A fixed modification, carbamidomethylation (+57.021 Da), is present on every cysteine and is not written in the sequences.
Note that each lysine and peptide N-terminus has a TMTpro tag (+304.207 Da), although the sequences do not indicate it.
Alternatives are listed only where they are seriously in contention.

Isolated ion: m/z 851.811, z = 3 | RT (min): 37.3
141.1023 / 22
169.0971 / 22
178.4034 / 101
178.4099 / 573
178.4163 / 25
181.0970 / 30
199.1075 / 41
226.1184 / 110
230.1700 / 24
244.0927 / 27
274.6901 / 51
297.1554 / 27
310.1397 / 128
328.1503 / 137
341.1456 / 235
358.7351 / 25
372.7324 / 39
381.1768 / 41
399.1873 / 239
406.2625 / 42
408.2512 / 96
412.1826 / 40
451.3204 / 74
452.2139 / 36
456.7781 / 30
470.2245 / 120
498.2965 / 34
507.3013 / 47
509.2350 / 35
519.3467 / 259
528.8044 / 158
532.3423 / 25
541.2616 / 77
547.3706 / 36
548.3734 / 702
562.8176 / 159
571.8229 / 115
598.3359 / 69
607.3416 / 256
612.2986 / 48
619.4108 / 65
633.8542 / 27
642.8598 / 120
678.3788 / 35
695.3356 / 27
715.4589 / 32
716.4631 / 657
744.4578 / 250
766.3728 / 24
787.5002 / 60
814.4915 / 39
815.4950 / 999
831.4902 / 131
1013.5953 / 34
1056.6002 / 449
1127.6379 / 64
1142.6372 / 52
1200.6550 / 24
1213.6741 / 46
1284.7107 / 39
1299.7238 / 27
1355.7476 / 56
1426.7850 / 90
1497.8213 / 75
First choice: TLPQAPTEAAAAAPQDPAPK, confident, 99%
Chemical formula: C101[13C]14H187N25[15N]4O35; Theoretical neutral mass: 2552.4095 Da; Explained intensity: 73%; Cleavages seen: 16 of 19; Neutral mass: 2552.411 Da; Peptide ends: one end was not made by the enzyme; Order taken from the database: P3-Q4, P6-T7, P14-Q15
Fragment annotation:
451.3204: y1
548.3734: y2
274.6901: y2++
619.4108: y3
716.4631: y4
358.7351: y4++
831.4902: y5
1056.6002: y7
528.8044: y7++
1127.6379: y8
406.2625: b1
519.3467: b2
744.4578: b4
815.4950: b5
1013.5953: b7
1142.6372: b8
1213.6741: b9
1284.7107: b10
1355.7476: b11
1426.7850: b12
1497.8213: b13
787.5002: a5
141.1023: internal AP-CO
169.0971: internal AP
181.0970: internal PT-H2O
199.1075: internal PT
226.1184: internal PQ
244.0927: internal QD
297.1554: internal PQA
310.1397: internal PTE-H2O
328.1503: internal PTE
341.1456: internal PQD
381.1768: internal DPAP
399.1873: internal APTE
412.1826: internal APQD
470.2245: internal PTEAA
509.2350: internal PQDPA
541.2616: internal PTEAAA

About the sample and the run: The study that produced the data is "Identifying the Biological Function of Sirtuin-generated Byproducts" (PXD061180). Sample species: Homo sapiens. Protease for the digest: trypsin. MS2 spectra: HCD, acquired on Orbitrap Fusion Lumos.